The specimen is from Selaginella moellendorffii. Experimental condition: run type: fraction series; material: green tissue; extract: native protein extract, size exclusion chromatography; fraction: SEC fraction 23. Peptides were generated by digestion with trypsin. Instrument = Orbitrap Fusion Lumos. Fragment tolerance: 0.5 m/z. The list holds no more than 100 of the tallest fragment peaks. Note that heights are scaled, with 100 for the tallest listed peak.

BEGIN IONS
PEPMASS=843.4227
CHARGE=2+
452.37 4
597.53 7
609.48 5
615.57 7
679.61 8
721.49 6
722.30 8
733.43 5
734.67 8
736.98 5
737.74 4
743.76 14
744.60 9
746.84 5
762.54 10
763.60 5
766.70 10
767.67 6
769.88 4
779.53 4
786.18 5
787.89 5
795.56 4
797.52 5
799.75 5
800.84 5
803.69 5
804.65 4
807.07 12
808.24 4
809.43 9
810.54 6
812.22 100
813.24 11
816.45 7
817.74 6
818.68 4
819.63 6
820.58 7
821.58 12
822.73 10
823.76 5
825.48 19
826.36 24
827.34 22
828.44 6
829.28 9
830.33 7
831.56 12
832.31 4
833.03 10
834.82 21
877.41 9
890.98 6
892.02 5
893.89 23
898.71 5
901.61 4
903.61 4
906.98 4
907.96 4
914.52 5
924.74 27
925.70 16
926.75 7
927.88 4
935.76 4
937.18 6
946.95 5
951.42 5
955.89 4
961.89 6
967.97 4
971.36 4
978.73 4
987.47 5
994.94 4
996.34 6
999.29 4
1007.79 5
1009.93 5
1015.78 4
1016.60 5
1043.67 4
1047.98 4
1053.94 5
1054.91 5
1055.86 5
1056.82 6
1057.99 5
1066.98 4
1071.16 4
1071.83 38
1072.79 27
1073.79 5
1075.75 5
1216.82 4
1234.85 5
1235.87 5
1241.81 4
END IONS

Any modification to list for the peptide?
No, nothing to report.

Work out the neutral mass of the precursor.
Take the m/z, subtract 1.00728, multiply what remains by 2, and you get 1684.831 Da.

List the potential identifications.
{"TVEDGIFGTSGGIGFTK": 0.98}

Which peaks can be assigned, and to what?
m/z 1071.83: y11
m/z 924.74: y10
m/z 1072.79: y11 iso1
m/z 834.82: p-H2O^2
m/z 925.70: y10 iso1
m/z 743.76: y15^2
m/z 766.70: y8
m/z 762.54: b7
m/z 679.61: y7
m/z 597.53: b6-H2O
m/z 615.57: b6
m/z 819.63: b8
m/z 767.67: y8 iso1
m/z 763.60: b7 iso1
m/z 1234.85: b13
m/z 1235.87: b13 iso1
m/z 1241.81: y13
m/z 452.37: y4
m/z 1216.82: b13-H2O

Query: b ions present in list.
b6, b7, b8 and b13.